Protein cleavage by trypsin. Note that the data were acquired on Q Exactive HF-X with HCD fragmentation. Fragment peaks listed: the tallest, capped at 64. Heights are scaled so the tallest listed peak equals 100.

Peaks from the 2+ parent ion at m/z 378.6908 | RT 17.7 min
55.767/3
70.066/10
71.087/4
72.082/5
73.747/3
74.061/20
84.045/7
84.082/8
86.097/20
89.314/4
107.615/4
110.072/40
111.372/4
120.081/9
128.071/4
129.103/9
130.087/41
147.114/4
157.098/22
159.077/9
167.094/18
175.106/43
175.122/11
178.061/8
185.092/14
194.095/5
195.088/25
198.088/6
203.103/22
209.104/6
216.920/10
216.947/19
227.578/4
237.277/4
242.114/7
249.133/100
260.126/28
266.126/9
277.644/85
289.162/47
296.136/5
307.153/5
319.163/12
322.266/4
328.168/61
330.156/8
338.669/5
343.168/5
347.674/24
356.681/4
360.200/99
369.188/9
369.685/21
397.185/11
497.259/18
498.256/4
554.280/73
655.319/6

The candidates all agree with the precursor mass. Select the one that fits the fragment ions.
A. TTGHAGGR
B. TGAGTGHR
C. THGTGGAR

Answer: A

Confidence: 0.99
Peak identities: {"y1+": 175.122, "y3+": 289.162, "y4+": 360.200, "y5+": 497.259, "y5++": 249.133, "y6+": 554.280, "y6++": 277.644, "y7++": 328.168, "b2+": 203.103, "b3+": 260.126, "b4+": 397.185, "y7-H2O++": 319.163, "b2-H2O+": 185.092, "b3-H2O+": 242.114, "a1+": 74.061, "a2+": 175.106, "a4+": 369.188, "parent-H2O++": 369.685, "internal TG": 159.077, "internal GH-CO": 167.094, "internal GH": 195.088, "internal HA": 209.104, "internal GHA": 266.126, "internal TGH": 296.136, "imm. H": 110.072}